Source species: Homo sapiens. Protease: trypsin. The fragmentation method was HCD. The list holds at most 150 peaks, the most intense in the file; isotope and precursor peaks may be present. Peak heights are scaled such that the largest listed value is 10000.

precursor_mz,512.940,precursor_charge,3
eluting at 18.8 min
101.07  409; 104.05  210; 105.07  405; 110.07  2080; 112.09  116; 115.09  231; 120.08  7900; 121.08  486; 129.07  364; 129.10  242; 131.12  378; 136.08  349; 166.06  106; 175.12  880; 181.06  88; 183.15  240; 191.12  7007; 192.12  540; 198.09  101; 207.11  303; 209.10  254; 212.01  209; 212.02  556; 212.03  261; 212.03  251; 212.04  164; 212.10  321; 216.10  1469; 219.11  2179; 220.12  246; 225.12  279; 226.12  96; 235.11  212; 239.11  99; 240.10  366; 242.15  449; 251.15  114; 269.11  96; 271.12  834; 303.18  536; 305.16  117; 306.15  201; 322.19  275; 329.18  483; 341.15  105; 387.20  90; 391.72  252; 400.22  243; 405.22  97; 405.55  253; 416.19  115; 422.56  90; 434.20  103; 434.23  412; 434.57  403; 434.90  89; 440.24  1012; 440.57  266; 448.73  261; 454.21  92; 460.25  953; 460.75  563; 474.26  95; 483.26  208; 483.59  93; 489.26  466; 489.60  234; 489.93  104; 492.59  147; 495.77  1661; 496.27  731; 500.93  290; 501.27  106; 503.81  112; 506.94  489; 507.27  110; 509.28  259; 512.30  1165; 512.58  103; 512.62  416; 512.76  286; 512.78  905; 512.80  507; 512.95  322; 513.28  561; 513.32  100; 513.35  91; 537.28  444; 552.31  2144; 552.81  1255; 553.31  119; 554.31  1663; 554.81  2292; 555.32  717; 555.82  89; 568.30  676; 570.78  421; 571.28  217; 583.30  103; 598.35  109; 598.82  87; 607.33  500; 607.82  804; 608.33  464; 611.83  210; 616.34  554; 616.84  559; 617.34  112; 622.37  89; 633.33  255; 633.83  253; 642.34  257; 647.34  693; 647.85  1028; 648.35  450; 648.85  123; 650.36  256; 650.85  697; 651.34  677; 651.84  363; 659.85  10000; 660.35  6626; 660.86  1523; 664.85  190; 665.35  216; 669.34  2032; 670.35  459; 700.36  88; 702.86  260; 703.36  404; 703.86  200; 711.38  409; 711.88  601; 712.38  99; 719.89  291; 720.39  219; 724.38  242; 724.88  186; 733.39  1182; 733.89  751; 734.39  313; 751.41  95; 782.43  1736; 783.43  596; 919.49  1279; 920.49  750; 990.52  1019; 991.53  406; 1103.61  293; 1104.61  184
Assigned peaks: 175.12 y1 +R, 303.18 y2 +Q, 440.24 y3 +H, 568.30 y4 +Q, 669.34 y5 +T, 782.43 y6 +L, 391.72 y6++, 919.49 y7 +H, 460.25 y7++, 990.52 y8 +A, 495.77 y8++, 1103.61 y9 +I, 552.31 y9++, 616.34 y10++ +Q, 659.85 y11++ +S, 733.39 y12++ +F, 489.26 y12+++, 219.11 b2 +AF, 306.15 b3 +S, 434.20 b4 +Q, 607.33 y10-H2O++, 607.82 y10-NH3++, 650.85 y11-H2O++, 724.38 y12-H2O++, 416.19 b4-H2O, 191.12 a2, 506.94 precursor-H2O+++, 198.09 internal-SQ-H2O, 207.11 internal-FS-CO, 209.10 internal-AH, 216.10 internal-SQ, 235.11 internal-FS, 242.15 internal-QI, 251.15 internal-HL, 322.19 internal-IAH, 329.18 internal-SQI, 400.22 internal-SQIA, 101.07 immonium Q, 110.07 immonium H, 112.09 immonium R-NH3, 120.08 immonium F, 121.08 immonium F 13C, 192.12 a2 13C, 220.12 b2 13C, 460.75 y7++ 13C, 489.60 y12+++ 13C, 489.93 y12+++ 13C2, 496.27 y8++ 13C, 507.27 precursor-H2O+++ 13C, 552.81 y9++ 13C, 553.31 y9++ 13C2, 608.33 y10-NH3++ 13C, 616.84 y10++ 13C, 617.34 y10++ 13C2, 660.35 y11++ 13C, 660.86 y11++ 13C2, 670.35 y5 13C, 724.88 y12-H2O++ 13C, 733.89 y12++ 13C, 734.39 y12++ 13C2, 783.43 y6 13C, 920.49 y7 13C, 991.53 y8 13C, 1104.61 y9 13C
Proposed peptide: AFSQIAHLTQHQR
Confidence: 0.99
Lower-ranked matches: none
Calculated mass: 1535.7957 Da | Protein match: Zinc finger protein 583 (ZNF583, Q96ND8) | Measured neutral mass: 1535.798 Da | Order not fixed by the main ion series: none